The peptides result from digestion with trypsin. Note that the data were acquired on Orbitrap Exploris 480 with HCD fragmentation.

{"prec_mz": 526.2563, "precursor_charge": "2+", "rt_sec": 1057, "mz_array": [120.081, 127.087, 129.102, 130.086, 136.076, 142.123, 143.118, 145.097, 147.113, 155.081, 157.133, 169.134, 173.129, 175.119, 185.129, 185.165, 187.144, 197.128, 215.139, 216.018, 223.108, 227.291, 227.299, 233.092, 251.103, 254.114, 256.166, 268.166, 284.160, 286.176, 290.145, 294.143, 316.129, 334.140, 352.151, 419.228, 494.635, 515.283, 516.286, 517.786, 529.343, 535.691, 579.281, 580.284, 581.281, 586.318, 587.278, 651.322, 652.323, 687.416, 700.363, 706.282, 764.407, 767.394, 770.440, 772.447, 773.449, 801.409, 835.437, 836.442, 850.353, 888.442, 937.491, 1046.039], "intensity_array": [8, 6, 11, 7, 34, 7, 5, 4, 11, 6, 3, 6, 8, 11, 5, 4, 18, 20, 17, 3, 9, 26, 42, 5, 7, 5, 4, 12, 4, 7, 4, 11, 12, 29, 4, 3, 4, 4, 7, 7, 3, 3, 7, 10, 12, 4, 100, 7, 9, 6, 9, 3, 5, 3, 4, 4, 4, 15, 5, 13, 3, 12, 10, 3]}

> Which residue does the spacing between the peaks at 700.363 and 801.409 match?
The difference is 101.046, which corresponds to threonine (T), residue mass 101.048.

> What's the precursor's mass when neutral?
M = (m/z − 1.00728) × 2 = 1050.498 Da.

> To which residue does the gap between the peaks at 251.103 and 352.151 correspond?
The gap is 101.048, which matches threonine (T), residue mass 101.048.

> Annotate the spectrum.
175.12 -> y_1 +R, 290.15 -> y_2 +D, 587.28 -> y_5 +PAE, 294.14 -> y_5++, 700.36 -> y_6 +L, 801.41 -> y_7 +T, 888.44 -> y_8 +S, 251.10 -> b_2 +YS, 352.15 -> b_3 +T, 233.09 -> b_2-H2O, 334.14 -> b_3-H2O, 223.11 -> a_2, 136.08 -> imm(Y)

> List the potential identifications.
  YSTLPAEDR	99%

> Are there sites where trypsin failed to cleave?
No missed cleavages.

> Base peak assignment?
The signal at m/z 587.278 corresponds to y_5, namely the last 5 residues (PAEDR), charge 1+.

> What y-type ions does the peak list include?
y1, y2, y5, y6, y7 and y8.

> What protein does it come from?
Anoctamin-1 (ANO1, Q5XXA6), residues 7 to 15.